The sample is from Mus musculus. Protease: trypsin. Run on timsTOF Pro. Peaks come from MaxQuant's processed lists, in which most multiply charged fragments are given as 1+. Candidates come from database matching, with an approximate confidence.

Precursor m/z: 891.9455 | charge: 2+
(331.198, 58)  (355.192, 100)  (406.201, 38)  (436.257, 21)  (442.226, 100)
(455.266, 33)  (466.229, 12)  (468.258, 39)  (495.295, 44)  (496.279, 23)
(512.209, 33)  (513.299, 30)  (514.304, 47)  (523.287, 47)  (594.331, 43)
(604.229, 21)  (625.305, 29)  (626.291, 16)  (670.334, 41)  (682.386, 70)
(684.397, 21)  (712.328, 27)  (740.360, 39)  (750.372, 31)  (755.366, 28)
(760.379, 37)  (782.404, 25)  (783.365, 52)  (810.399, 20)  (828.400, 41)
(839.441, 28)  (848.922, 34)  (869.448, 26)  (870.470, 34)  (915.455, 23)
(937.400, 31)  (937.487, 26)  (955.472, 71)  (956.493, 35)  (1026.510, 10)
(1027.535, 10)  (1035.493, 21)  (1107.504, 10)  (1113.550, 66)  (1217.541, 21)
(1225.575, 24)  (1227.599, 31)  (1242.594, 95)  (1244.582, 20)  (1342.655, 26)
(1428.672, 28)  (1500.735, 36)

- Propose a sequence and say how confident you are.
  SPVASVESASGETLHSPK
How sure: confident

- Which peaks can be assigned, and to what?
  331.198 = y3 | 355.192 = b4 | 442.226 = b5 | 468.258 = y4 | 523.287 = b6-H2O | 670.334 = b7 | 682.386 = y6 | 750.372 = y15^2 | 810.399 = b9-H2O | 828.400 = b9 | 839.441 = y17-H2O^2 | 915.455 = b10 | 937.487 = y9-H2O | 955.472 = y9 | 1026.510 = y10 | 1113.550 = y11 | 1225.575 = y12-NH3 | 1242.594 = y12 | 1428.672 = y14

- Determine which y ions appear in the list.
  y3, y4, y6, y9, y10, y11, y12, y14 and y15.

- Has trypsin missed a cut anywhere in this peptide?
  The peptide contains none.

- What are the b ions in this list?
  b4, b5, b7, b9 and b10.